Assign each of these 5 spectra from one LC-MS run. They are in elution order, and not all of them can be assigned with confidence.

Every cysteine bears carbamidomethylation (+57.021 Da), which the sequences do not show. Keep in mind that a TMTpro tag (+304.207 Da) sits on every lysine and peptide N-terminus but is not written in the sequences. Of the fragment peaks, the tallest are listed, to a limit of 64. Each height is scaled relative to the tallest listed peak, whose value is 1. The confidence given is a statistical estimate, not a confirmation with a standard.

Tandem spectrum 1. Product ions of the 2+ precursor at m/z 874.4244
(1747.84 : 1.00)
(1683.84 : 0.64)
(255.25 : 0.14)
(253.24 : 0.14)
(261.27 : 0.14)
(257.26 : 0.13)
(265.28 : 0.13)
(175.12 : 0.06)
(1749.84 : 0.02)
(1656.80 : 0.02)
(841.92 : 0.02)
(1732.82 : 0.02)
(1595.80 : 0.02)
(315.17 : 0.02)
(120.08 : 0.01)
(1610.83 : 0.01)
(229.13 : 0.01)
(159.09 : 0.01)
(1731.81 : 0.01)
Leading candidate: M(+15.99)GLAMGSAGGASFDR
Confidence in the match: very low, 35%
Next best: MGLAM(+15.99)GSAGGASFDR (very low, 25%)
Fragment ions under the best match:
(1747.84 : 1.00) p
(1683.84 : 0.64) unknown
(255.25 : 0.14) unknown
(253.24 : 0.14) unknown
(261.27 : 0.14) unknown
(257.26 : 0.13) unknown
(265.28 : 0.13) unknown
(175.12 : 0.06) y1
(1749.84 : 0.02) unknown
(1656.80 : 0.02) unknown
(841.92 : 0.02) unknown
(1732.82 : 0.02) unknown
(1595.80 : 0.02) unknown
(315.17 : 0.02) unknown
(120.08 : 0.01) imm F
(1610.83 : 0.01) unknown
(229.13 : 0.01) unknown
(159.09 : 0.01) unknown
(1731.81 : 0.01) unknown

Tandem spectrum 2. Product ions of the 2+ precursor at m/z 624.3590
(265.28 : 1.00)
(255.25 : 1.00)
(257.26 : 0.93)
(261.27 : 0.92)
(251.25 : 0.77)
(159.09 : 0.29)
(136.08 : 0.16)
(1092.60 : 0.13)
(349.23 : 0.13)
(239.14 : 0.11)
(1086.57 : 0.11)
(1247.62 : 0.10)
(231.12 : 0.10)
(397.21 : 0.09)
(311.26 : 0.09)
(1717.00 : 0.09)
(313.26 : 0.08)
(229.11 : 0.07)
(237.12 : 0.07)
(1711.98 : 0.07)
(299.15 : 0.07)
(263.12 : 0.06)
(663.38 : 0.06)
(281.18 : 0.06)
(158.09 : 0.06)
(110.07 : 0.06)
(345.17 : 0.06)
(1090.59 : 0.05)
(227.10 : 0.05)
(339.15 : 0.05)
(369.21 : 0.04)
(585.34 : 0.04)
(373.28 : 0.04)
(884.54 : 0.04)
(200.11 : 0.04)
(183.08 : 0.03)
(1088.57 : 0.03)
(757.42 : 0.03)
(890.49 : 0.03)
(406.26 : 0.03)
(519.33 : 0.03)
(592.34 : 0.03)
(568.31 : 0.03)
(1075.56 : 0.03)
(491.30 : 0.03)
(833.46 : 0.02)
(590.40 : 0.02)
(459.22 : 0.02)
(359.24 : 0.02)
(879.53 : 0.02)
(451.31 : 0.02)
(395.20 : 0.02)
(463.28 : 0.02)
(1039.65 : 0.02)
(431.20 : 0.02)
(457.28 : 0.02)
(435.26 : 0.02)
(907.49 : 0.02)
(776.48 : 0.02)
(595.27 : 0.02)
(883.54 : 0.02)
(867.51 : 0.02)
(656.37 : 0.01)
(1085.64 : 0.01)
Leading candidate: WTAPEALR
Confidence in the match: high, 85%
Fragment ions:
(265.28 : 1.00) unknown
(255.25 : 1.00) unknown
(257.26 : 0.93) unknown
(261.27 : 0.92) unknown
(251.25 : 0.77) unknown
(159.09 : 0.29) imm W
(136.08 : 0.16) unknown
(1092.60 : 0.13) unknown
(349.23 : 0.13) unknown
(239.14 : 0.11) unknown
(1086.57 : 0.11) unknown
(1247.62 : 0.10) unknown
(231.12 : 0.10) unknown
(397.21 : 0.09) unknown
(311.26 : 0.09) unknown
(1717.00 : 0.09) unknown
(313.26 : 0.08) unknown
(229.11 : 0.07) unknown
(237.12 : 0.07) unknown
(1711.98 : 0.07) unknown
(299.15 : 0.07) unknown
(263.12 : 0.06) unknown
(663.38 : 0.06) b3
(281.18 : 0.06) unknown
(158.09 : 0.06) y1-NH3
(110.07 : 0.06) unknown
(345.17 : 0.06) unknown
(1090.59 : 0.05) unknown
(227.10 : 0.05) unknown
(339.15 : 0.05) unknown
(369.21 : 0.04) unknown
(585.34 : 0.04) y5
(373.28 : 0.04) unknown
(884.54 : 0.04) unknown
(200.11 : 0.04) unknown
(183.08 : 0.03) unknown
(1088.57 : 0.03) unknown
(757.42 : 0.03) y7
(890.49 : 0.03) unknown
(406.26 : 0.03) unknown
(519.33 : 0.03) unknown
(592.34 : 0.03) b2
(568.31 : 0.03) y5-NH3
(1075.56 : 0.03) unknown
(491.30 : 0.03) b1
(833.46 : 0.02) unknown
(590.40 : 0.02) unknown
(459.22 : 0.02) unknown
(359.24 : 0.02) y3
(879.53 : 0.02) unknown
(451.31 : 0.02) unknown
(395.20 : 0.02) unknown
(463.28 : 0.02) unknown
(1039.65 : 0.02) unknown
(431.20 : 0.02) unknown
(457.28 : 0.02) unknown
(435.26 : 0.02) unknown
(907.49 : 0.02) unknown
(776.48 : 0.02) unknown
(595.27 : 0.02) unknown
(883.54 : 0.02) unknown
(867.51 : 0.02) unknown
(656.37 : 0.01) y6
(1085.64 : 0.01) unknown

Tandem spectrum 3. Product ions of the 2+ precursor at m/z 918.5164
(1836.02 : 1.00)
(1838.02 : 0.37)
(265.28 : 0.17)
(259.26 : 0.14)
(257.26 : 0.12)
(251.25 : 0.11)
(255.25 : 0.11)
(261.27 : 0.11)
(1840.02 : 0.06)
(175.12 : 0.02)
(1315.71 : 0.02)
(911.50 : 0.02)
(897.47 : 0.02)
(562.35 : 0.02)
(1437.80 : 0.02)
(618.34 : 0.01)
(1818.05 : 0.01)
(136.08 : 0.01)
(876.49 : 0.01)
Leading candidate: AGQGTLQPSLYQIR
Confidence in the match: low, 60%
Fragment ions:
(1836.02 : 1.00) p
(1838.02 : 0.37) unknown
(265.28 : 0.17) unknown
(259.26 : 0.14) unknown
(257.26 : 0.12) unknown
(251.25 : 0.11) unknown
(255.25 : 0.11) unknown
(261.27 : 0.11) unknown
(1840.02 : 0.06) unknown
(175.12 : 0.02) y1
(1315.71 : 0.02) unknown
(911.50 : 0.02) unknown
(897.47 : 0.02) unknown
(562.35 : 0.02) unknown
(1437.80 : 0.02) unknown
(618.34 : 0.01) b4
(1818.05 : 0.01) unknown
(136.08 : 0.01) imm Y
(876.49 : 0.01) y7

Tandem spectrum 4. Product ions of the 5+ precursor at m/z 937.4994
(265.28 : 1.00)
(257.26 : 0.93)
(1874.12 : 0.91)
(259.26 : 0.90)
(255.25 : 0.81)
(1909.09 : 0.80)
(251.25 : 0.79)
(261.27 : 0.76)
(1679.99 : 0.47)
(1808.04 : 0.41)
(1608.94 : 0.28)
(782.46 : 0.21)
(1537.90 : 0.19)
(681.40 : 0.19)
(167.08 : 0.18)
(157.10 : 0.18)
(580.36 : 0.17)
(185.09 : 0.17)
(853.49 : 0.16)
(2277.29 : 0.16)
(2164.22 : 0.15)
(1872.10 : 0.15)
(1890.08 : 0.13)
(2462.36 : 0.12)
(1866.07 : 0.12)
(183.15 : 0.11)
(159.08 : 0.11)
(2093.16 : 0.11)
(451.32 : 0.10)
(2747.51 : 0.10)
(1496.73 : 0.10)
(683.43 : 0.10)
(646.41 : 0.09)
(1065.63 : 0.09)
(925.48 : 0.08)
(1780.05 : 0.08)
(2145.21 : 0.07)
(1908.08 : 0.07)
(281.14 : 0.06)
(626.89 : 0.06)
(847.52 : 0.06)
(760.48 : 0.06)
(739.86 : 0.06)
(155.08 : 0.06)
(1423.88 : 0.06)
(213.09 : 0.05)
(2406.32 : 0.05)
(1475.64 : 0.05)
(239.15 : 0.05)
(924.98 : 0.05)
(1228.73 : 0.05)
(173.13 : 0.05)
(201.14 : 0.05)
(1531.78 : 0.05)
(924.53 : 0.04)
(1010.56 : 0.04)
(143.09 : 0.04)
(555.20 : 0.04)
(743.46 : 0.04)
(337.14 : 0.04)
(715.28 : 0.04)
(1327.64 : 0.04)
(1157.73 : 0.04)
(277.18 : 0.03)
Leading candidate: TLDKVSLGDAAQTPSALQGSQASPLAAPDASDSAATTEK
Confidence in the match: very high, 99%
Fragment ions:
(265.28 : 1.00) unknown
(257.26 : 0.93) unknown
(1874.12 : 0.91) unknown
(259.26 : 0.90) unknown
(255.25 : 0.81) unknown
(1909.09 : 0.80) b13
(251.25 : 0.79) unknown
(261.27 : 0.76) unknown
(1679.99 : 0.47) b11
(1808.04 : 0.41) b12
(1608.94 : 0.28) b10
(782.46 : 0.21) y4
(1537.90 : 0.19) b9
(681.40 : 0.19) y3
(167.08 : 0.18) unknown
(157.10 : 0.18) unknown
(580.36 : 0.17) y2
(185.09 : 0.17) unknown
(853.49 : 0.16) y5
(2277.29 : 0.16) b17
(2164.22 : 0.15) b16
(1872.10 : 0.15) unknown
(1890.08 : 0.13) unknown
(2462.36 : 0.12) b19
(1866.07 : 0.12) unknown
(183.15 : 0.11) unknown
(159.08 : 0.11) unknown
(2093.16 : 0.11) b15
(451.32 : 0.10) y1
(2747.51 : 0.10) unknown
(1496.73 : 0.10) y12
(683.43 : 0.10) b7++
(646.41 : 0.09) unknown
(1065.63 : 0.09) unknown
(925.48 : 0.08) y16++ 13C
(1780.05 : 0.08) unknown
(2145.21 : 0.07) unknown
(1908.08 : 0.07) unknown
(281.14 : 0.06) unknown
(626.89 : 0.06) b6++
(847.52 : 0.06) unknown
(760.48 : 0.06) unknown
(739.86 : 0.06) y12-H2O++
(155.08 : 0.06) unknown
(1423.88 : 0.06) unknown
(213.09 : 0.05) unknown
(2406.32 : 0.05) unknown
(1475.64 : 0.05) unknown
(239.15 : 0.05) unknown
(924.98 : 0.05) y16++
(1228.73 : 0.05) unknown
(173.13 : 0.05) unknown
(201.14 : 0.05) unknown
(1531.78 : 0.05) unknown
(924.53 : 0.04) y6
(1010.56 : 0.04) unknown
(143.09 : 0.04) unknown
(555.20 : 0.04) unknown
(743.46 : 0.04) unknown
(337.14 : 0.04) unknown
(715.28 : 0.04) unknown
(1327.64 : 0.04) unknown
(1157.73 : 0.04) unknown
(277.18 : 0.03) unknown

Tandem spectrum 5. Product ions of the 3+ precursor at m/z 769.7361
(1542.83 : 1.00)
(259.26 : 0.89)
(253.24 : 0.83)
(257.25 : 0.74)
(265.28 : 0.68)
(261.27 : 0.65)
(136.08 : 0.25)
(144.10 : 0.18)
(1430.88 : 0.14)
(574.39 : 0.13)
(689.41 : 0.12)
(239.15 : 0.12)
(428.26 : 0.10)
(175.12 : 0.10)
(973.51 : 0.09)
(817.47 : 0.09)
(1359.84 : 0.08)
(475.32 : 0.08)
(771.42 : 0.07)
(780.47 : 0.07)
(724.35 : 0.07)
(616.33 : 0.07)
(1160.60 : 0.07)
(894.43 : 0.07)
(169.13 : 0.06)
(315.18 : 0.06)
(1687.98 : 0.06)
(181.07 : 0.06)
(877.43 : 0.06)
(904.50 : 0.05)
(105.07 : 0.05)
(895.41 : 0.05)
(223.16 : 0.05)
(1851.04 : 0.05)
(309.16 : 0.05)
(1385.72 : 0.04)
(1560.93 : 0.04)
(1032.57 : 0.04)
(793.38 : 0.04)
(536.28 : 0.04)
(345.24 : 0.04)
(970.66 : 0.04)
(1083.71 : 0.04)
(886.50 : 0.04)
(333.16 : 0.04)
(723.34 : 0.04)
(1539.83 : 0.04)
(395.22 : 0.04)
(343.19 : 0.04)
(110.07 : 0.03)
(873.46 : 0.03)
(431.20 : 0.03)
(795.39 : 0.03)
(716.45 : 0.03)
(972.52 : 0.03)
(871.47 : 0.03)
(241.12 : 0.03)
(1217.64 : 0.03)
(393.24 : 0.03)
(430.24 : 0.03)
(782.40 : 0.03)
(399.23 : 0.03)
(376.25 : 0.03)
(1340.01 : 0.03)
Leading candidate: ACADATLSQITTNIDPVGR
Confidence in the match: high, 90%
Fragment ions:
(1542.83 : 1.00) unknown
(259.26 : 0.89) unknown
(253.24 : 0.83) unknown
(257.25 : 0.74) unknown
(265.28 : 0.68) unknown
(261.27 : 0.65) unknown
(136.08 : 0.25) unknown
(144.10 : 0.18) unknown
(1430.88 : 0.14) unknown
(574.39 : 0.13) unknown
(689.41 : 0.12) unknown
(239.15 : 0.12) unknown
(428.26 : 0.10) y4
(175.12 : 0.10) y1
(973.51 : 0.09) unknown
(817.47 : 0.09) unknown
(1359.84 : 0.08) unknown
(475.32 : 0.08) unknown
(771.42 : 0.07) unknown
(780.47 : 0.07) unknown
(724.35 : 0.07) unknown
(616.33 : 0.07) unknown
(1160.60 : 0.07) unknown
(894.43 : 0.07) b6
(169.13 : 0.06) unknown
(315.18 : 0.06) unknown
(1687.98 : 0.06) unknown
(181.07 : 0.06) unknown
(877.43 : 0.06) unknown
(904.50 : 0.05) unknown
(105.07 : 0.05) unknown
(895.41 : 0.05) unknown
(223.16 : 0.05) unknown
(1851.04 : 0.05) unknown
(309.16 : 0.05) unknown
(1385.72 : 0.04) unknown
(1560.93 : 0.04) unknown
(1032.57 : 0.04) unknown
(793.38 : 0.04) b5
(536.28 : 0.04) b2
(345.24 : 0.04) unknown
(970.66 : 0.04) unknown
(1083.71 : 0.04) unknown
(886.50 : 0.04) unknown
(333.16 : 0.04) unknown
(723.34 : 0.04) unknown
(1539.83 : 0.04) unknown
(395.22 : 0.04) unknown
(343.19 : 0.04) unknown
(110.07 : 0.03) unknown
(873.46 : 0.03) unknown
(431.20 : 0.03) unknown
(795.39 : 0.03) unknown
(716.45 : 0.03) unknown
(972.52 : 0.03) y9
(871.47 : 0.03) y8
(241.12 : 0.03) unknown
(1217.64 : 0.03) unknown
(393.24 : 0.03) unknown
(430.24 : 0.03) unknown
(782.40 : 0.03) unknown
(399.23 : 0.03) unknown
(376.25 : 0.03) b1
(1340.01 : 0.03) unknown

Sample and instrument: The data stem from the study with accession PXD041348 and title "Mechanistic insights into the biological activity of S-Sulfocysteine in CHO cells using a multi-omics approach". Organism: Cricetulus griseus. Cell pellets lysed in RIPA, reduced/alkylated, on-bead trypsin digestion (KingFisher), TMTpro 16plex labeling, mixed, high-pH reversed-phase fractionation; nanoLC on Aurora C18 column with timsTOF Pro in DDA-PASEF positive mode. Sample conditions: run type: fraction series; strain: CHO-K1 GS; material: cells; extract: tryptic peptides, high pH reversed-phase fraction; fraction: fraction 3. The digest was prepared with trypsin. The instrument was timsTOF Pro.